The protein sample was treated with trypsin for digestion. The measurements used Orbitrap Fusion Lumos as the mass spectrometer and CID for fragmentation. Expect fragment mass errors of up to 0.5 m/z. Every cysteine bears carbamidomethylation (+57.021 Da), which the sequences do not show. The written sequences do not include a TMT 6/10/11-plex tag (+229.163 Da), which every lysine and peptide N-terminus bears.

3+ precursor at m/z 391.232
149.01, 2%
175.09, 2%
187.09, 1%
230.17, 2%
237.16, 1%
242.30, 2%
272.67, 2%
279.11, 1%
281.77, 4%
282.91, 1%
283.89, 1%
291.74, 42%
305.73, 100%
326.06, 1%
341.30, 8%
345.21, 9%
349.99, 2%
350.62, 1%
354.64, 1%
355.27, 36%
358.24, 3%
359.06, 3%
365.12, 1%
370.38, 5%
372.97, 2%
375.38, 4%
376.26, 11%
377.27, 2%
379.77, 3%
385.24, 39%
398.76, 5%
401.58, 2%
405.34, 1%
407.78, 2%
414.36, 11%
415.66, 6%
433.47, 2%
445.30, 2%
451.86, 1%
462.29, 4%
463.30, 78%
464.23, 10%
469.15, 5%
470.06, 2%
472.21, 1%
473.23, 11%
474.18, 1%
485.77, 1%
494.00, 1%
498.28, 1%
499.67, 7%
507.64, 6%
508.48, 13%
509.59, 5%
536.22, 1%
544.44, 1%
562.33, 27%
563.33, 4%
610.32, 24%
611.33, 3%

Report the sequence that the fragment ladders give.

The precursor sits at m/z 391.232 with charge 3+, so the neutral mass is 1170.674 Da.

In the y series, reading runs from the C-terminus and begins at water plus a proton (19.018):
y1 376.26: +357.24 = K(+229.16)
y2 463.30: +87.04 = S
y3 562.33: +99.03 = V
From the final y ion to the full peptide (MH+): 609.35 = a stretch of undetermined residues

In the b series, reading runs from the N-terminus and begins at a proton (1.007):
b1 345.21: +344.20 = D with the terminal +229.16
b(n) 473.23: +128.02 = possibly Q, or A + G (order not shown)
b(n) 610.32: +137.09 = H
(MH+ - H2O) less the final b ion: 543.35 = possibly K(+229.16) + W (order not shown)

Partial sequence: D[128.02 Da]HVSK.

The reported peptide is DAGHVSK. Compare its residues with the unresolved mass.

128.02: AG, 128.059 by calculation
Whole peptide: calculated 1170.676 Da, measured 1170.674.

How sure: 98%
Fragment ions: {"y3²⁺": 281.77, "b4²⁺": 305.73, "y4-H2O²⁺": 341.30, "b1": 345.21, "b5²⁺": 355.27, "y1-H2O": 358.24, "y1": 376.26, "y1 iso1": 377.27, "precursor-H2O³⁺": 385.24, "b6²⁺": 398.76, "y6²⁺": 414.36, "y2": 463.30, "y2 iso1": 464.23, "b3": 473.23, "b3 iso1": 474.18, "y3": 562.33, "y3 iso1": 563.33, "b4": 610.32, "b4 iso1": 611.33}